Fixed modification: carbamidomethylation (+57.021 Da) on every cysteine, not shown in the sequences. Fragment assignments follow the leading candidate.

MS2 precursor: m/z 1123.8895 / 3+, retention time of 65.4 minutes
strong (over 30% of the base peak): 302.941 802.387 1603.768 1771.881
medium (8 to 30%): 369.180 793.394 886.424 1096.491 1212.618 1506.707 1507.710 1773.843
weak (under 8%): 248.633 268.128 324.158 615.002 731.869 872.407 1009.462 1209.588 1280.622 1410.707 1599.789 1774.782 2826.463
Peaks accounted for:
mz,ion
793.394,y7
1009.462,y9
1096.491,y10
1209.588,y11
1280.622,y12
1506.707,y14
1603.768,y15
802.387,y15 2+
1771.881,y17
886.424,y17 2+
1212.618,b13
1410.707,b15
324.158,int PPE
1507.710,y14 iso1
Plausible peptides:
#1 QLVKAEAEAGAGSPTSTPAPPEALSSEMSELSAR [0.90]
Modified residues: none; Monoisotopic mass: 3368.6406 Da; Error: +1.8 ppm; Share of listed intensity explained: 73%; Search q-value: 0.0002; Protein match: Calmodulin-regulated spectrin-associated protein 3 (CAMSAP3, Q9P1Y5); Residues: 573-606; Taxon: Homo sapiens; Residues whose order the peaks leave open: Q1-S13, P14-T15, S16-T17, P18-A19, P21-E22, S26-E27, M28-R34

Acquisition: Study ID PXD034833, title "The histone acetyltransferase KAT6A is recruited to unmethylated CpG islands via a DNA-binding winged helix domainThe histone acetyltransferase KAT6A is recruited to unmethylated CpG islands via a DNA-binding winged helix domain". Sample from Homo sapiens. The sample: strain: HEK293; material: cells; extract: FLAG immunoprecipitation. Digest: trypsin. Mass spectrometer Q Exactive HF, fragmentation HCD.